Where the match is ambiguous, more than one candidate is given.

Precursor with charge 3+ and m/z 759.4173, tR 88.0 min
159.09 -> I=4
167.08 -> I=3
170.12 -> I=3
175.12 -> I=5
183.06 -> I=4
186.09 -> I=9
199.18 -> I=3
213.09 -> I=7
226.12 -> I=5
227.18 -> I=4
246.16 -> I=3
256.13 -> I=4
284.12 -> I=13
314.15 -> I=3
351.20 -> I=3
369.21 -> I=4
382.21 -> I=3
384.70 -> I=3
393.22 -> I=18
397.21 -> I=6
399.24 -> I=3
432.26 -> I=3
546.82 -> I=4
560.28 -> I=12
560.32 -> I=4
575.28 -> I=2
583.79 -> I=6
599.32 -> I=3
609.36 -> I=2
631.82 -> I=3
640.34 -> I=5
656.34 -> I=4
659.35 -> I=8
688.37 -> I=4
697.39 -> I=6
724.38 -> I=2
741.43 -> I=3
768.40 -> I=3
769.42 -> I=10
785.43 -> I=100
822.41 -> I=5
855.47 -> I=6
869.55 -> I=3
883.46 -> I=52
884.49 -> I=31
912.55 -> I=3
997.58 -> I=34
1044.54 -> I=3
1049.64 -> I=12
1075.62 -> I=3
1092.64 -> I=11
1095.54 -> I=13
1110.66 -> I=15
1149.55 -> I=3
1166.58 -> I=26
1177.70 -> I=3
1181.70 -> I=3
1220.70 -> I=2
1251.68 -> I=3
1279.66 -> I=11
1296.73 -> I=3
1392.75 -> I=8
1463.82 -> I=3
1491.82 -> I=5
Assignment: ARIDEGIQPN(deam)AILVPQQGVTR (0.98)
Formula: C98H166N30O32; Theoretical neutral mass: 2275.2284 Da; Mass error: +0.7 ppm; Bond coverage: 10 of 20; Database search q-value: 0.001; Measured neutral mass: 2275.230 Da
Peaks accounted for: 175.12: y1; 186.09: int. QG; 199.18: int. IL-CO; 213.09: int. PN(deam); 226.12: int. QP; 227.18: int. IL; 284.12: int. PN(deam)A; 314.15: int. QQG; 384.70: y7-NH3++; 393.22: y7++; 397.21: int. PN(deam)AI; 432.26: y4; 546.82: y10-H2O++; 575.28: b11-NH3++; 583.79: b11++; 609.36: int. PN(deam)AILV; 631.82: b12-NH3++; 640.34: b12++; 688.37: y6; 697.39: y13++; 768.40: y7-NH3; 785.43: y7; 855.47: a8; 883.46: b8; 884.49: y8; 997.58: y9; 1095.54: b10; 1110.66: y10; 1149.55: b11-NH3; 1166.58: b11; 1181.70: y11; 1251.68: a12; 1279.66: b12; 1296.73: y12; 1392.75: b13; 1463.82: a14; 1491.82: b14

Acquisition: The proteins were cleaved with trypsin. Acquired on Q Exactive HF with HCD.